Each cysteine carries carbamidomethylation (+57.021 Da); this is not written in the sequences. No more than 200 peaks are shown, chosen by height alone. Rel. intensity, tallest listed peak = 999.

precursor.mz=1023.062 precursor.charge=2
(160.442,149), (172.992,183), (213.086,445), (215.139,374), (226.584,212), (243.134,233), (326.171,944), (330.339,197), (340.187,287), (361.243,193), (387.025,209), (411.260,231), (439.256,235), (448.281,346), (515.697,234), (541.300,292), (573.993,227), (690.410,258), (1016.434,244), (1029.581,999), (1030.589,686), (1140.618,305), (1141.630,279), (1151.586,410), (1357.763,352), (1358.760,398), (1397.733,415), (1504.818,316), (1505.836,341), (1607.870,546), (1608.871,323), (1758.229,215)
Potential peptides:
- ELANLFTVQPELLESLTK | very likely, 90%
Explained intensity: 48%; Backbone bonds with an ion: 7 of 17; Organism: Saccharomyces cerevisiae; Precursor neutral mass: 2044.109 Da; Residues the ladder does not order: E1-L2, A3-L5, T7-Q9, P10-L12, L13-E14, L16-K18
Labelled peaks: 361.243: y3, 448.281: y4, 690.410: y6, 1029.581: y9, 1357.763: y12, 1504.818: y13, 243.134: b2, 541.300: b5, 1140.618: y10-17, 215.139: a2, 340.187: int. PEL, 1030.589: y9 isotope, 1141.630: y10-17 isotope, 1358.760: y12 isotope

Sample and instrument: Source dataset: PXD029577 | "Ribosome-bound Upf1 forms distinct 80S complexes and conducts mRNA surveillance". Species sampled: Saccharomyces cerevisiae. Conditions of this sample: method: Orbitrap Fusion Lumos, C-terminal FLAG tag dataset. The protease here was trypsin.